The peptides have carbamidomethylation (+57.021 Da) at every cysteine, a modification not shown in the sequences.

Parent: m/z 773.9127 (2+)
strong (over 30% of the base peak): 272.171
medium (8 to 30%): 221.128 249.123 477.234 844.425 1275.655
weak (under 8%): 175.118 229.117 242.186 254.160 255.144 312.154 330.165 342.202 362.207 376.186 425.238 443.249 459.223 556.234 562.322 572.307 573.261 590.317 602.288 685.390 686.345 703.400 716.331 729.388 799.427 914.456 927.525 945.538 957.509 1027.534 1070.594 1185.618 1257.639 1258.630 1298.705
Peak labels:
mz,ion
175.118,y1
272.171,y2
602.288,y5
716.331,y6
844.425,y7
957.509,y8
1070.594,y9
1185.618,y10
1298.705,y11
249.123,b2
362.207,b3
477.234,b4
590.317,b5
703.400,b6
945.538,b8
1275.655,b11
254.160,y2-H2O
255.144,y2-NH3
459.223,b4-H2O
572.307,b5-H2O
685.390,b6-H2O
927.525,b8-H2O
1257.639,b11-H2O
1258.630,b11-NH3
221.128,a2
562.322,a5
229.117,ID internal
242.186,LK internal
342.202,IDL internal
376.186,FID internal
Hits:
* TFIDLLKNTNDPR (confidence 0.99)
PTMs: none
Error: -2.8 ppm
Share of listed intensity explained: 92%
Cleavages seen: 9 of 12
Order not fixed by the main ion series: T1-F2, T9-D11

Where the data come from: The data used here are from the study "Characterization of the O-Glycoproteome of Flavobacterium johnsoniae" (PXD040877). This sample is of Flavobacterium johnsoniae UW101 origin. The sample: strain: UW101; extract: SDS-PAGE gel bands, trypsin digest. Digested with trypsin. The mass spectrometer used for acquisition was Orbitrap Fusion Lumos.